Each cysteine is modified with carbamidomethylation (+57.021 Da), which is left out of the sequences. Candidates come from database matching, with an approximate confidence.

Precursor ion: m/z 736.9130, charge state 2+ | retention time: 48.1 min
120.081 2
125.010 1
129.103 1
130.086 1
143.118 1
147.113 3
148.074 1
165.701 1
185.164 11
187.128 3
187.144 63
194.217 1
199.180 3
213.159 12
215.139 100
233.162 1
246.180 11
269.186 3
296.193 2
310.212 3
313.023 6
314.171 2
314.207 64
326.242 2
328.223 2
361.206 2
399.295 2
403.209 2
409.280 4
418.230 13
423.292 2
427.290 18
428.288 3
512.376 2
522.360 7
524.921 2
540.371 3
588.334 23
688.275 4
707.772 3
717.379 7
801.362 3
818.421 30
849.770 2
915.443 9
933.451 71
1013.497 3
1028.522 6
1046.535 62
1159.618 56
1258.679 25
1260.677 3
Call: TLVLLDTEGLGDVK (prob. 0.99)
Chemical formula: C65H113N15O23
Theoretical neutral mass: 1471.8134 Da
Mass error: -1.3 ppm
Share of listed intensity explained: 91%
Backbone bonds with an ion: 11 of 13
Protein match: Guanylate-binding protein 3 (GBP3, Q9H0R5)
Residues: 92-105
Protein's organism: Homo sapiens
Observed mass: 1471.811 Da
Fragment annotation:
| m/z | ion |
|---|---|
| 129.103 | y1-H2O |
| 130.086 | y1-NH3 |
| 147.113 | y1 |
| 185.164 | int. LV-CO |
| 187.144 | a2 |
| 213.159 | int. LV |
| 215.139 | b2 |
| 246.180 | y2 |
| 296.193 | b3-H2O |
| 314.207 | b3 |
| 326.242 | int. LVL |
| 361.206 | y3 |
| 399.295 | a4 |
| 409.280 | b4-H2O |
| 418.230 | y4 |
| 427.290 | b4 |
| 512.376 | a5 |
| 522.360 | b5-H2O |
| 540.371 | b5 |
| 588.334 | y6 |
| 717.379 | y7 |
| 818.421 | y8 |
| 915.443 | y9-H2O |
| 933.451 | y9 |
| 1028.522 | y10-H2O |
| 1046.535 | y10 |
| 1159.618 | y11 |
| 1258.679 | y12 |

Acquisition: Sample from Homo sapiens. Frag. method: HCD.